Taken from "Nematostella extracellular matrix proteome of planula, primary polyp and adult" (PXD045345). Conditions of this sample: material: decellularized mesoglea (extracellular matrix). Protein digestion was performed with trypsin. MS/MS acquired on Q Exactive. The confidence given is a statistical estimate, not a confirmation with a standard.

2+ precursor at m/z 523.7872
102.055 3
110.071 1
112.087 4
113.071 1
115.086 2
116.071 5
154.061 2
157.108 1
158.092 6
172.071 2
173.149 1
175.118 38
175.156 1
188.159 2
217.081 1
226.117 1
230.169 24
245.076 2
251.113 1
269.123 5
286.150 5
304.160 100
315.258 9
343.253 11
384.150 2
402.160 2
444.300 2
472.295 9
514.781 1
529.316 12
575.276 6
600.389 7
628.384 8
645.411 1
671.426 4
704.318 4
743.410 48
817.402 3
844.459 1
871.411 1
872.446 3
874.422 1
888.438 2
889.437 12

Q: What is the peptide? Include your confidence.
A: [TMT6plex]-IEGVDER
Match probability: 0.99

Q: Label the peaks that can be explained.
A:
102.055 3 imm(E)
110.071 1 n/a
112.087 4 imm(R-NH3)
113.071 1 n/a
115.086 2 n/a
116.071 5 n/a
154.061 2 n/a
157.108 1 y1-H2O
158.092 6 y1-NH3
172.071 2 n/a
173.149 1 n/a
175.118 38 y1
175.156 1 n/a
188.159 2 n/a
217.081 1 DE-CO internal
226.117 1 n/a
230.169 24 intact tag
245.076 2 DE internal
251.113 1 n/a
269.123 5 n/a
286.150 5 y2-H2O
304.160 100 y2
315.258 9 a1
343.253 11 b1
384.150 2 n/a
402.160 2 y3-NH3
444.300 2 a2
472.295 9 b2
514.781 1 precursor-H2O++
529.316 12 b3
575.276 6 y5
600.389 7 a4
628.384 8 b4
645.411 1 n/a
671.426 4 n/a
704.318 4 y6
743.410 48 b5
817.402 3 n/a
844.459 1 a6
871.411 1 n/a
872.446 3 b6
874.422 1 n/a
888.438 2 n/a
889.437 12 n/a

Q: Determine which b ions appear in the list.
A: b1, b2, b3, b4, b5 and b6.

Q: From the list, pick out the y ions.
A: y1, y2, y5 and y6.